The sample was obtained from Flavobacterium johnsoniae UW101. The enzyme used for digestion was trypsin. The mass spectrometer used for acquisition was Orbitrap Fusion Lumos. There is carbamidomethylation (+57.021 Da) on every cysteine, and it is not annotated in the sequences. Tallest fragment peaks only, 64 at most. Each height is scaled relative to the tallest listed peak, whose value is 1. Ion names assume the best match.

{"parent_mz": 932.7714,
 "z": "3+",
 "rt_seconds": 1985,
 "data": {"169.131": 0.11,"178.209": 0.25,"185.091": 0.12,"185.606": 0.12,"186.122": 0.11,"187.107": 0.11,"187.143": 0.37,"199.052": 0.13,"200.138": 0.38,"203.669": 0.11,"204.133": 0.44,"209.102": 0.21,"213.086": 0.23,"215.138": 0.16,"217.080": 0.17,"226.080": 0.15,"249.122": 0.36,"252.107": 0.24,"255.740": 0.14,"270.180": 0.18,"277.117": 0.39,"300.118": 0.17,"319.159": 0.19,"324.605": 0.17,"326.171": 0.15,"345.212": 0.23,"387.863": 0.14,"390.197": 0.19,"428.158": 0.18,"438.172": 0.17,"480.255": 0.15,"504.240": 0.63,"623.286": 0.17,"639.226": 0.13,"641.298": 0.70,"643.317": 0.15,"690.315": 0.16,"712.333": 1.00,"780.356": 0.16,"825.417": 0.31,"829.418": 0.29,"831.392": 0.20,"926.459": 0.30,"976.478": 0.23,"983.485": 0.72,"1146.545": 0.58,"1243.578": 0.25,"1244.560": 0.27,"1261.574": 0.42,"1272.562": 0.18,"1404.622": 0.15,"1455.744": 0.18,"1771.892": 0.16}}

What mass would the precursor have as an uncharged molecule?
The m/z less the proton mass (1.00728), all multiplied by 3, is 2795.292 Da.

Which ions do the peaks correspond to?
{"y(2)-H2O": 186.122, "y(2)-NH3": 187.107, "int(TI-CO)": 187.143, "b(2)": 200.138, "y(2)": 204.133, "int(AH)": 209.102, "int(TI)": 215.138, "int(ES)": 217.080, "int(FE-CO)": 249.122, "int(HN)": 252.107, "int(FE)": 277.117, "y(3)": 319.159, "y(4)": 390.197, "int(HNAD)": 438.172, "y(5)": 504.240, "y(6)-H2O": 623.286, "y(6)": 641.298, "y(7)": 712.333, "y(8)": 825.417, "b(9)": 829.418, "y(9)": 926.459, "b(10)": 976.478, "y(10)": 983.485, "y(11)": 1146.545, "y(12)": 1261.574}

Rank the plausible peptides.
AKIEGAGMAFESETIDYGTIAHNADGK 0.99

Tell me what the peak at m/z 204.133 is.
The m/z 204.133 peak is y(2), meaning the last 2 residues (GK), charge 1+.

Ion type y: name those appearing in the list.
y2, y3, y4, y5, y6, y7, y8, y9, y10, y11 and y12.

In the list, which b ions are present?
b2, b9 and b10.